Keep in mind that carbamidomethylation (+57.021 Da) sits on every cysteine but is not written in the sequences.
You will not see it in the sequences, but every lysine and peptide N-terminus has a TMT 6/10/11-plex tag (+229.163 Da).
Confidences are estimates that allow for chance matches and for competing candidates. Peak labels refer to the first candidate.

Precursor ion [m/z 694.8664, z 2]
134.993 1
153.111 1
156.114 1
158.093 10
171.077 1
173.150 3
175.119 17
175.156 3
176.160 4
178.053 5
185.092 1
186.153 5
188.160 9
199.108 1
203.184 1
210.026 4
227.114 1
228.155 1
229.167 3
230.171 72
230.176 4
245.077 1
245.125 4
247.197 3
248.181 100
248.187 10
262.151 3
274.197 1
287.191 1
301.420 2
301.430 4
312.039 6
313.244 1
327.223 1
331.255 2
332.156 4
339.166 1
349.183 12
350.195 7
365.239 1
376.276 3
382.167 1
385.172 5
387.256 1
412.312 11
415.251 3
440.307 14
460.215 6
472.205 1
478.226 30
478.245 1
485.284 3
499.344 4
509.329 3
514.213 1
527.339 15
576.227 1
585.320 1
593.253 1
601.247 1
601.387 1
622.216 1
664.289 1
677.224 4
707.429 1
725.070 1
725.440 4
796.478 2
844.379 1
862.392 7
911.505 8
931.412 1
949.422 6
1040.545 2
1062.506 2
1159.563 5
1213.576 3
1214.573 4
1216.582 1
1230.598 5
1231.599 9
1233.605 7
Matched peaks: 175.119 = y1 +R | 262.151 = y2 +S | 349.183 = y3 +S | 478.226 = y4 +E | 593.253 = y5 +D | 664.289 = y6 +A | 862.392 = y8 +PT | 949.422 = y9 +S | 1062.506 = y10 +L | 327.223 = b1 +P | 440.307 = b2 +L | 527.339 = b3 +S | 725.440 = b5 +PT | 796.478 = b6 +A | 911.505 = b7 +D | 1040.545 = b8 +E | 158.093 = y1-NH3 | 245.125 = y2-NH3 | 332.156 = y3-NH3 | 460.215 = y4-H2O | 576.227 = y5-NH3 | 844.379 = y8-H2O | 931.412 = y9-H2O | 509.329 = b3-H2O | 707.429 = b5-H2O | 412.312 = a2 | 499.344 = a3 | 385.172 = int(PTAD) | 514.213 = int(PTADE) | 601.247 = int(PTADES) | 230.171 = tag ion
Hits:
* PLSPTADESSR [0.99]
Formula: C55[13C]4H98N15[15N]O22
Calculated mass: 1387.7146 Da
Bonds covered: 9 of 10
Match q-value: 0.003
Protein: Protein piccolo (Pclo, Q9QYX7)
Protein positions: 3614-3624
Protein's organism: Mus musculus

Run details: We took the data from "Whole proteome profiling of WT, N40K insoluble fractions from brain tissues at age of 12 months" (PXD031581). Sample origin: Mus musculus. Recorded for this sample: run type: fraction series; material: hippocampus; time: 12 months of age; extract: RIPA-insoluble fraction (8 M urea, 2% SDS); tmt mix: wild type and N40K transgenic; fraction: 35. Digestion enzyme: trypsin. The mass spectrometer used was Q Exactive HF, with HCD as the fragmentation method.